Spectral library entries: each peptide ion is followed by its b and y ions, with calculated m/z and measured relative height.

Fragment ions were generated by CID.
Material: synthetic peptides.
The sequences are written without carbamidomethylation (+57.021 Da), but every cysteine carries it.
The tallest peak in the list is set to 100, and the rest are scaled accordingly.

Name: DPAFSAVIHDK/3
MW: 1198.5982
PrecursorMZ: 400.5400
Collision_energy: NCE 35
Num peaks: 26
147.113 5 y1
200.103 1 y3++
213.087 24 b2
256.645 9 y4++
262.140 9 y2
284.124 28 b3
306.179 10 y5++
341.698 14 y6++
385.214 39 y7++
399.199 1 y3
431.193 8 b4
458.748 100 y8++
469.740 6 b9++
494.267 99 y9++
512.283 21 y4
518.225 7 b5
527.254 8 b10++
542.793 16 y10++
589.262 10 b6
611.351 8 y5
682.388 5 y6
688.330 7 b7
769.420 8 y7
801.414 1 b8
916.489 1 y8
938.473 1 b9

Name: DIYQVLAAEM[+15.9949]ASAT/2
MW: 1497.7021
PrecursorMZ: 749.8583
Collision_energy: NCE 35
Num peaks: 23
229.118 1 b2
278.135 2 y3
349.172 3 y4
392.182 5 b3
496.207 9 y5
520.240 12 b4
619.309 51 b5
625.250 46 y6
696.287 59 y7
732.393 100 b6
767.324 35 y8
803.430 62 b7
874.467 42 b8
880.408 30 y9
979.477 8 y10
1003.509 19 b9
1107.535 7 y11
1150.545 8 b10
1221.582 13 b11
1270.598 1 y12
1308.614 10 b12
1379.651 2 b13
1383.682 1 y13

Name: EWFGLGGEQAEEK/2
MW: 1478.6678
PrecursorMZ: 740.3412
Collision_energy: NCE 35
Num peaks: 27
276.155 3 y2
316.129 4 b2
367.172 1 y6++
405.198 3 y3
424.193 1 y8++
463.198 2 b3
476.235 6 y4
480.735 2 y9++
509.246 2 y10++
520.219 2 b4
582.780 27 y11++
604.294 8 y5
633.303 16 b5
675.820 3 y12++
690.325 9 b6
733.336 3 y6
747.346 1 b7
790.358 20 y7
847.379 100 y8
876.389 3 b8
960.463 11 y9
1004.447 3 b9
1017.485 30 y10
1075.484 3 b10
1164.553 19 y11
1204.527 4 b11
1333.570 4 b12

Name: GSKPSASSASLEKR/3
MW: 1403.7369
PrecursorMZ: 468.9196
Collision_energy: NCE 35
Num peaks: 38
145.061 2 b2
152.111 5 y2++
175.119 22 y1
185.608 4 b4++
216.632 11 y3++
229.124 1 b5++
264.642 1 b6++
273.156 25 b3
273.174 25 y4++
303.214 100 y2
308.158 3 b7++
351.674 1 b8++
370.208 4 b4
387.193 7 b9++
430.709 10 b10++
432.257 52 y3
457.241 67 b5
474.759 17 y9++
487.251 3 b11++
528.278 12 b6
545.341 42 y4
551.772 14 b12++
615.310 16 b7
615.820 16 b13++
630.849 49 y12++
632.373 97 y5
674.365 1 y13++
702.342 16 b8
703.410 33 y6
773.379 13 b9
790.442 17 y7
860.411 9 b10
877.474 13 y8
948.511 8 y9
973.495 2 b11
1035.543 5 y10
1102.537 8 b12
1132.596 1 y11

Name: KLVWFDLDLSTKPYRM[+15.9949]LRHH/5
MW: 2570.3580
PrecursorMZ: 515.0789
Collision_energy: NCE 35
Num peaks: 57
150.417 1 y3+++
156.077 2 y1
171.131 1 b3++
188.112 1 y4+++
225.122 2 y3++
237.124 1 y5+++
242.186 6 b2
264.171 5 b4++
289.157 3 y6+++
293.136 1 y2
337.705 3 b5++
341.255 19 b3
343.512 1 y7+++
355.182 1 y5++
375.863 1 y8+++
395.218 5 b6++
418.561 15 y9+++
433.232 2 y6++
449.237 9 y3
452.244 12 y10+++
482.938 1 b12+++
509.274 1 b8++
518.949 7 y12+++
527.334 28 b4
557.291 62 y13+++
562.321 1 y4
563.290 9 y8++
569.643 1 b14+++
609.332 7 b10++
621.677 2 b15+++
627.338 18 y9++
633.328 100 y15+++
659.856 1 b11++
670.689 1 b16+++
674.402 12 b5
682.351 45 y16+++
708.383 1 b17+++
709.356 1 y5
721.378 6 y11++
744.377 13 y17+++
760.417 1 b18+++
772.430 3 b13++
777.400 1 y18+++
777.920 2 y12++
789.429 28 b6
815.095 1 y19+++
835.433 1 y13++
853.961 1 b14++
865.457 1 y6
891.975 1 y14++
902.513 3 b7
949.489 1 y15++
1005.529 1 b16++
1017.540 4 b8
1023.023 1 y16++
1062.072 1 b17++
1130.625 1 b9

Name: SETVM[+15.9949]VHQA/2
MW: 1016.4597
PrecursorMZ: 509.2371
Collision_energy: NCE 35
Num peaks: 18
217.082 39 b2
218.114 6 y2
301.142 2 y5++
318.130 16 b3
350.676 1 y6++
355.172 35 y3
401.200 46 y7++
417.198 7 b4
454.241 27 y4
464.713 7 b8++
564.233 10 b5
601.276 55 y5
663.302 13 b6
700.345 32 y6
800.361 4 b7
801.392 100 y7
928.419 1 b8
930.435 1 y8